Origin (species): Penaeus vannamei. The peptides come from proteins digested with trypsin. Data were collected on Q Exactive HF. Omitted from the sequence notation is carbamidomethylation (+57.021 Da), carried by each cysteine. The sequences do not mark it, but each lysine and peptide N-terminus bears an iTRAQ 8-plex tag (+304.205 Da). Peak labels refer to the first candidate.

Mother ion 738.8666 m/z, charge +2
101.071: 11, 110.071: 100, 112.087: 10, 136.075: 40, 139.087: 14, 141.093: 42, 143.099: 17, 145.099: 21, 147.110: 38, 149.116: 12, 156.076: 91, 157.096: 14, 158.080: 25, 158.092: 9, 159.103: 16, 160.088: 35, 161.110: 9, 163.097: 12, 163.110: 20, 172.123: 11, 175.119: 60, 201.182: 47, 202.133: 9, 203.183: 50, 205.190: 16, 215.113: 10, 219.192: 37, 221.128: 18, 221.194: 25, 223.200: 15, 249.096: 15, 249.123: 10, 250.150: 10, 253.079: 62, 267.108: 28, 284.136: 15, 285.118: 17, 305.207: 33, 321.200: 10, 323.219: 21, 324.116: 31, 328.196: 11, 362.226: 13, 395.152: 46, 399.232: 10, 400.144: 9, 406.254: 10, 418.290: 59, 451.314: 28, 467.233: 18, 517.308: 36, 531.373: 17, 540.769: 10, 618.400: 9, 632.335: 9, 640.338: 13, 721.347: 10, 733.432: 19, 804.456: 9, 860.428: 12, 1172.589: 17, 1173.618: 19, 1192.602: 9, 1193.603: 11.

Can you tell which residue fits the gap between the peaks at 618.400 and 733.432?
Delta = 115.032; match: aspartate (D) (residue mass 115.027).

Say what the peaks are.
immonium H (110.071) | y1 (156.076) | b1 (418.290) | y2-H2O (267.108) | b4 (733.432) | b2 (531.373) | y2 (285.118) | b8 iso1 (1193.603) | b3 (618.400) | b5 (804.456) | y3 (400.144) | b8 (1192.602)

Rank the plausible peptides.
IISDACLDEH (prob. 99%)

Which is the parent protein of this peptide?
Chitin-binding type-4 domain-containing protein (C7M84_002279, A0A3R7QUR6), residues 81 to 90.